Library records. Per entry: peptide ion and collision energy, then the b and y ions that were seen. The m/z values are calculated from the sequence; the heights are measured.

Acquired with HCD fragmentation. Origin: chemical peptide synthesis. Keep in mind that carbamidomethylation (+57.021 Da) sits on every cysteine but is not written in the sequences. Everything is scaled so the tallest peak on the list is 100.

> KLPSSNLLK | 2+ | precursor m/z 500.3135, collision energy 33
147.113;10% y1+,
242.186;23% b2+,
260.197;6% y2+,
373.281;4% y3+,
379.724;50% y7++,
574.356;6% y5+,
661.388;10% y6+,
740.430;6% b7+,
758.441;100% y7+,
871.525;8% y8+

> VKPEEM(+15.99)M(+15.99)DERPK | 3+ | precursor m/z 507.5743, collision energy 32
228.171;10% b2+,
244.166;6% y2+,
265.158;3% y4++,
400.267;4% y3+,
469.707;2% y7++,
529.309;15% y4+,
534.228;5% y8++,
598.750;4% y9++,
639.279;1% b10++,
644.336;6% y5+,
647.276;100% y10++,
711.324;4% y11++,
791.372;3% y6+,
938.407;2% y7+,
1067.450;5% y8+,
1196.492;2% y9+

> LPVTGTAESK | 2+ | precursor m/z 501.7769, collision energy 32
147.113;4% y1+,
211.144;24% b2+,
234.145;20% y2+,
310.213;5% b3+,
363.187;4% y3+,
411.260;2% b4+,
434.225;4% y4+,
445.235;86% y9++,
535.272;4% y5+,
592.294;24% y6+,
693.341;100% y7+,
769.409;2% b8+,
792.410;49% y8+,
889.463;23% y9+

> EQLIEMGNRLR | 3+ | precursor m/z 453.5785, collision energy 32
175.119;12% y1+,
258.108;7% b2+,
288.203;3% y2+,
308.188;7% y5++,
373.708;43% y6++,
438.229;100% y7++,
494.771;94% y8++,
551.313;100% y9++,
615.343;6% y10++,
746.409;2% y6+,
875.452;3% y7+

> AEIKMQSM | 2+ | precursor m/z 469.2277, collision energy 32
150.058;77% y1+,
201.087;100% b2+,
237.090;50% y2+,
314.171;8% b3+,
365.149;12% y3+,
442.266;5% b4+,
496.189;12% y4+,
573.307;14% b5+,
624.284;53% y5+,
701.365;15% b6+,
737.368;77% y6+,
788.397;8% b7+,
866.411;7% y7+

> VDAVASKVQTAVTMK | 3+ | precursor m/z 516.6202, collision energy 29
147.113;12% y1+,
215.103;61% b2+,
278.153;11% y2+,
286.140;44% b3+,
379.201;14% y3+,
385.208;3% b4+,
478.269;8% y4+,
503.292;18% y9++,
546.808;30% y10++,
549.307;7% y5+,
582.326;100% y11++,
631.860;38% y12++,
650.354;14% y6+,
667.379;79% y13++,
671.372;1% b7+,
724.893;67% y14++,
778.413;22% y7+,
877.481;35% y8+,
1005.576;6% y9+,
1092.608;11% y10+,
1163.645;11% y11+

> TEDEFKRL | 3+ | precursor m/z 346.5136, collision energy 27
231.098;9% b2+,
282.187;48% y4++,
288.203;39% y2+,
346.124;4% b3+,
346.708;30% y5++,
404.222;100% y6++,
416.298;57% y3+,
468.743;96% y7++,
563.366;70% y4+,
692.409;22% y5+,
807.436;9% y6+

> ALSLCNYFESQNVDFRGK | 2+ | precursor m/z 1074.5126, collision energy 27
185.128;10% b2+,
272.160;30% b3+,
360.235;20% y3+,
507.304;100% y4+,
622.331;60% y5+,
721.399;20% y6+,
822.381;20% b7+,
835.442;30% y7+,
882.394;40% y14++,
938.936;30% y15++,
963.501;20% y8+,
982.452;70% y16++,
1050.533;80% y9+,
1179.575;70% y10+,
1326.644;90% y11+,
1489.707;30% y12+,
1603.750;30% y13+,
1763.781;30% y14+

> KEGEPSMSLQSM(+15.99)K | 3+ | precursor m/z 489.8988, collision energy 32
147.113;39% y1+,
255.123;6% y4++,
258.145;20% b2+,
294.148;22% y2+,
311.665;9% y5++,
381.180;63% y3+,
444.209;66% b4+,
509.239;57% y4+,
622.323;45% y5+,
628.294;100% b6+,
709.355;78% y6+,
759.334;31% b7+,
840.395;21% y7+,
846.366;23% b8+

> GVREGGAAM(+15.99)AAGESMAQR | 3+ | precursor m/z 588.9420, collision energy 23
175.119;7% y1+,
303.178;5% y2+,
349.683;5% b8++,
374.215;12% y3+,
423.200;44% b9++,
425.198;6% y8++,
458.719;66% b10++,
460.716;5% y9++,
494.237;42% b11++,
505.255;11% y4+,
522.748;13% b12++,
534.234;9% y10++,
569.753;2% y11++,
587.269;10% b13++,
592.287;34% y5+,
627.321;4% b7+,
630.786;7% b14++,
696.306;2% b15++,
698.358;18% b8+,
721.330;15% y6+,
731.824;4% b16++,
778.351;100% y7+,
845.393;9% b9+,
849.388;25% y8+,
916.431;10% b10+,
920.425;18% y9+,
987.468;4% b11+

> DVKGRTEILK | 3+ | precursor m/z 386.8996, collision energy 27
147.113;34% y1+,
215.103;6% b2+,
260.197;8% y2+,
393.709;13% b7++,
408.751;39% y7++,
450.251;12% b8++,
472.798;100% y8++,
506.793;6% b9++,
522.332;5% y9++,
786.410;4% b7+,
816.494;5% y7+,
899.495;9% b8+

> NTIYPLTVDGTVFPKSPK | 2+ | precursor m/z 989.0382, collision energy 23
216.098;25% b2+,
329.182;100% b3+,
492.245;50% b4+,
556.345;50% y5+,
743.419;75% y14++,
824.951;100% y15++,
960.551;25% y9+,
1075.578;25% y10+,
1485.831;75% y14+